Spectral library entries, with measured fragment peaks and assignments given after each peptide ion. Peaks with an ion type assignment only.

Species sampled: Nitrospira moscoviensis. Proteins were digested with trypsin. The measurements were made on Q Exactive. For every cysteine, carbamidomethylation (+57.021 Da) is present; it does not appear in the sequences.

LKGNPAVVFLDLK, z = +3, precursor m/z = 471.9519
120.080/100 <F immonium>
129.102/68 <y1-H2O>
130.086/17 <y1-NH3>
147.112/31 <y1>
247.142/18 <b5-NH3²⁺>
255.656/12 <b5²⁺>
260.196/30 <y2>
340.162/14 <internal GNPA>
342.204/10 <internal LDL>
375.224/17 <y3>
376.184/26 <internal FLD>
413.248/26 <b4>
488.306/18 <y4>
581.340/17 <b6>
635.373/15 <y5>
734.436/17 <y6>
833.500/12 <y7>
P(correct): 0.99